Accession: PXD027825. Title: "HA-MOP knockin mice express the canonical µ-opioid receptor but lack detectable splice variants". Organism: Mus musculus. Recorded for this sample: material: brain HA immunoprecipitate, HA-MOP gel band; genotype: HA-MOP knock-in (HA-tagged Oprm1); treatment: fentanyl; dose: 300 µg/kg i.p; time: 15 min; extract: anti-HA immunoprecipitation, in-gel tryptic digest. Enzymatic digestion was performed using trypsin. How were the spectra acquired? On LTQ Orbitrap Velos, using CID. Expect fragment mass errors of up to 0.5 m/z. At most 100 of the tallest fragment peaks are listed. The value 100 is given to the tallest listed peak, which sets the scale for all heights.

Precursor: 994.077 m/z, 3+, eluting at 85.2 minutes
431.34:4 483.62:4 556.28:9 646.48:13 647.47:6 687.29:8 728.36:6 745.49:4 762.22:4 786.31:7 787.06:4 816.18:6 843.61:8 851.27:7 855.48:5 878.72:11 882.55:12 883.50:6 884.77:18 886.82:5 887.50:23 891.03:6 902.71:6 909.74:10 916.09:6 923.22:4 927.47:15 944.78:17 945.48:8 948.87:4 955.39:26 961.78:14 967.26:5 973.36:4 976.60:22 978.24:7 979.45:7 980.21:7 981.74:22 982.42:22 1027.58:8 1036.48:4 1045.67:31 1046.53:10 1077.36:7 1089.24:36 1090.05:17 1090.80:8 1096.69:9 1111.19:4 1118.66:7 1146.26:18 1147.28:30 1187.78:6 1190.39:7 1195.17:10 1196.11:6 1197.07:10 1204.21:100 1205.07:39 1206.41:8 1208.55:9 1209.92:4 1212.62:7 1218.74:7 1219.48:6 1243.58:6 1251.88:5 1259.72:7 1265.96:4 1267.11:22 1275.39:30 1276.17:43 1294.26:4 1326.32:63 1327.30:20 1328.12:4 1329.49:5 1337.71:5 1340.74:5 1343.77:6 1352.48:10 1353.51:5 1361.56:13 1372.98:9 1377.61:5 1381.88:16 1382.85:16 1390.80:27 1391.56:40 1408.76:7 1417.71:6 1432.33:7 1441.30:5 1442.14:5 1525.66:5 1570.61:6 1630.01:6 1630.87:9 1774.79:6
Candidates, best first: {"VTETE[Methyl]DDSDSDSDDDEDDVHVTIGDIK": "moderate"}
Assignments: 431.34 [b4], 556.28 [b5-H2O], 646.48 [y6], 647.47 [y6 isotope], 745.49 [y7], 843.61 [y15++], 882.55 [y8], 883.50 [y8 isotope], 886.82 [y16++], 927.47 [y25+++], 944.78 [y17++], 981.74 [y9], 1045.67 [y19++], 1089.24 [y20++], 1096.69 [y10], 1118.66 [b20++], 1146.26 [y21++], 1190.39 [b11-H2O], 1195.17 [y22-H2O++], 1204.21 [y22++], 1208.55 [b11], 1218.74 [b22++], 1275.39 [b23++ or y23++], 1326.32 [y24++], 1340.74 [y12], 1390.80 [y25++], 1417.71 [b26++], 1441.30 [y26++], 1525.66 [b14], 1570.61 [y14]